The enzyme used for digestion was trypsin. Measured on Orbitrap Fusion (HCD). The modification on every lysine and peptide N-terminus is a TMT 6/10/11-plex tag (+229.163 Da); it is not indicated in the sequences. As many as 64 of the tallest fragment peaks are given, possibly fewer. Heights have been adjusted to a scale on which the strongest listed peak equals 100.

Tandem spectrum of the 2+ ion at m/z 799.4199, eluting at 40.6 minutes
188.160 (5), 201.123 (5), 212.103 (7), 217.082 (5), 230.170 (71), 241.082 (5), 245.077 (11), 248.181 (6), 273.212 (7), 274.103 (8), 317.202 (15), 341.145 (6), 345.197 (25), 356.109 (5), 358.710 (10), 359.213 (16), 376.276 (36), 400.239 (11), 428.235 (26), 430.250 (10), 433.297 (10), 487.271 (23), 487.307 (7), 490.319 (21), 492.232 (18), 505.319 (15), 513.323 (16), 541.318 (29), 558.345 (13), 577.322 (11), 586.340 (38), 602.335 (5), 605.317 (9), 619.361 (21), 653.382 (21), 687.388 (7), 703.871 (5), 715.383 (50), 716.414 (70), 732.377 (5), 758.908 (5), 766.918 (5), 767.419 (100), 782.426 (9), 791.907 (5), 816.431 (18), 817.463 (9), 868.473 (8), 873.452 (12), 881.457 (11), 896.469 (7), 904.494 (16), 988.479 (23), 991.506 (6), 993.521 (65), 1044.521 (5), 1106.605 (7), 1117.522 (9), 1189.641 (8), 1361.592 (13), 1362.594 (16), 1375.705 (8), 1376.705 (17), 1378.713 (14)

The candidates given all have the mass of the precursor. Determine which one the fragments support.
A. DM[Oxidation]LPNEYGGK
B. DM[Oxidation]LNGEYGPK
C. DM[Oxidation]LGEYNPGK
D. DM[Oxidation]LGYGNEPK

Option A.

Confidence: 99%
Peaks accounted for: [(376.28, "y1 +K"), (433.30, "y2 +G"), (490.32, "y3 +G"), (653.38, "y4 +Y"), (782.43, "y5 +E"), (896.47, "y6 +N"), (993.52, "y7 +P"), (1106.61, "y8 +L"), (345.20, "b1 +D"), (492.23, "b2 +M[Oxidation]"), (605.32, "b3 +L"), (1189.64, "y9-CH4SO"), (428.24, "b2-CH4SO"), (541.32, "b3-CH4SO"), (881.46, "b6-CH4SO"), (1044.52, "b7-CH4SO"), (317.20, "a1"), (577.32, "a3"), (767.42, "parent-CH4SO(2+)"), (341.15, "int PNE"), (230.17, "intact tag")]